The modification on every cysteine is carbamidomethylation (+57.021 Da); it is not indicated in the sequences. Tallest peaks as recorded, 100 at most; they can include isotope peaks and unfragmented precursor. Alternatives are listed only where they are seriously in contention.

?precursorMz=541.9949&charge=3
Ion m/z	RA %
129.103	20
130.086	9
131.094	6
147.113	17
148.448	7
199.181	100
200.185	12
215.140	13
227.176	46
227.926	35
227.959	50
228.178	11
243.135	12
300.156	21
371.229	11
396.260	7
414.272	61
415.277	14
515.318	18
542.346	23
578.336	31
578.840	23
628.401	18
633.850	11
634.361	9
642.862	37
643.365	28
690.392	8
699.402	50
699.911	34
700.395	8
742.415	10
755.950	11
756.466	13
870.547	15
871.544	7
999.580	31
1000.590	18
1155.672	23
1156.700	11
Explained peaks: 147.11 y1; 414.27 y4; 515.32 y5; 628.40 y6; 870.55 y8; 999.58 y9; 1155.67 y11; 578.34 y11²⁺; 642.86 y12²⁺; 699.40 y13²⁺; 755.95 y14²⁺; 227.18 b2; 129.10 y1-H2O; 130.09 y1-NH3; 396.26 y4-H2O; 633.85 y12-H2O²⁺; 690.39 y13-H2O²⁺; 199.18 a2; 215.14 LT internal; 243.14 LE internal; 300.16 LEG internal; 200.19 a2+i; 228.18 b2+i; 415.28 y4+i; 578.84 y11²⁺+i; 643.37 y12²⁺+i; 871.54 y8+i; 1000.59 y9+i
Peptide: ILLEGVENKLTPGLK - 0.99
Monoisotopic mass: 1622.9607 Da
Error: +1.3 ppm
Share of listed intensity explained: 76%
Bond coverage: 10 of 14

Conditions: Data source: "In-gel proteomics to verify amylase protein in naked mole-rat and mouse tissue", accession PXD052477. Species listed for the study: Mus musculus and Heterocephalus glaber. Sample conditions: extract: in-gel tryptic digest. Proteins were proteolysed with trypsin. Fragmentation was carried out by HCD, with Orbitrap Exploris 480 as the instrument.